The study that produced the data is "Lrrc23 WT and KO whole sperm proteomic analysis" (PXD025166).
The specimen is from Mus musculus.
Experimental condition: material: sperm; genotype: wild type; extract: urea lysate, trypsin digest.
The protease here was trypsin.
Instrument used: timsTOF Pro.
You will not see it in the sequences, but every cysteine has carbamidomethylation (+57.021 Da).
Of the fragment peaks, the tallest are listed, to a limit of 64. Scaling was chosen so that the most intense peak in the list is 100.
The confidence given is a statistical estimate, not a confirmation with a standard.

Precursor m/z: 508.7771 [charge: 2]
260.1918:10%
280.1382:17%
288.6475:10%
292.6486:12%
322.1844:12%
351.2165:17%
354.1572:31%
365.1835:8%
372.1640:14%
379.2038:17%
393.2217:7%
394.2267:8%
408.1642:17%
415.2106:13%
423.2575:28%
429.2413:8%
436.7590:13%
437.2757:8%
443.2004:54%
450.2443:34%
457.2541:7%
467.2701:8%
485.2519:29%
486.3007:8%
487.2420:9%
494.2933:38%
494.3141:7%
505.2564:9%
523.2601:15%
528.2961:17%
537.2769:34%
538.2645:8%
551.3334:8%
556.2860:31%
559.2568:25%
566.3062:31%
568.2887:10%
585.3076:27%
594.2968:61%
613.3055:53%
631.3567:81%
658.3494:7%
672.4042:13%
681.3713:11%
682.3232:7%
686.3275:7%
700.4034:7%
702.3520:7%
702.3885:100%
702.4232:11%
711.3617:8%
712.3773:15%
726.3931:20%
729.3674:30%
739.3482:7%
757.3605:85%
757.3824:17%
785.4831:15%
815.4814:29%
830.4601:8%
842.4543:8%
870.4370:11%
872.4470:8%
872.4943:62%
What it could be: {"GSGLAHAYIK": "99%"}
Modified residues: none
Error: -5.3 ppm
Share of listed intensity explained: 57%
Cleavages seen: 8 of 9
Taxon: Mus musculus
Neutral mass: 1015.540 Da
Specificity: one end was not made by the enzyme
Residues the ladder does not order: G1-S2
Matched peaks: 702.3885 [y6], 757.3605 [b8], 631.3567 [y5], 872.4943 [y8], 594.2968 [b7], 443.2004 [internal-AHAY], 494.2933 [y4], 566.3062 [a7], 729.3674 [a8], 485.2519 [internal-HAYI], 815.4814 [y7], 423.2575 [y3], 280.1382 [internal-AHA], 379.2038 [internal-GLAH], 523.2601 [b6], 372.1640 [internal-HAY], 436.7590 [y8 2+], 322.1844 [internal-LAH], 870.4370 [b9], 260.1918 [y2], 288.6475 [b7-H2O 2+], 505.2564 [b6-H2O], 393.2217 [internal-LAHA], 739.3482 [b8-H2O]